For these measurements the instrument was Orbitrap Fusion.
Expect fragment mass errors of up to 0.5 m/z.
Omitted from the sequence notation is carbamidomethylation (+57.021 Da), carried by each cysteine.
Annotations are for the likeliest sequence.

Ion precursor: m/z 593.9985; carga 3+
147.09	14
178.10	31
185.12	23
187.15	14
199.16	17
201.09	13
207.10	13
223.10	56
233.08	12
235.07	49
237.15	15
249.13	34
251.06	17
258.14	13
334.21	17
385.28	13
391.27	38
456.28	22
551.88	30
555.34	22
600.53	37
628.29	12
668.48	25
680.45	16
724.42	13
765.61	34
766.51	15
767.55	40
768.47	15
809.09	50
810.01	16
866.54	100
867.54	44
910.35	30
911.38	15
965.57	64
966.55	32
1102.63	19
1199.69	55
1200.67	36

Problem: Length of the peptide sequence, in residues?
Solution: The peptide is 16 residues long.

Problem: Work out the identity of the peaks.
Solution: 185.12 y1, 385.28 y3, 456.28 y4, 555.34 y5, 668.48 y6, 767.55 y7, 866.54 y8, 965.57 y9, 1102.63 y10, 551.88 y10(2+), 1199.69 y11, 600.53 y11(2+), 680.45 y12(2+), 765.61 y14(2+), 809.09 y15(2+), 251.06 b2, 233.08 b2-H2O, 223.10 a2, 768.47 y7 isotope, 867.54 y8 isotope, 966.55 y9 isotope, 1200.67 y11 isotope

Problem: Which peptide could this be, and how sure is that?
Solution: YSGLCPHVVVLVATVR(+10.01)
Match confidence: firm

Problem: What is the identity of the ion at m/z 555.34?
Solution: The peak at m/z 555.34 is the ion y5, which here means the last 5 residues (VATVR), charge 1+.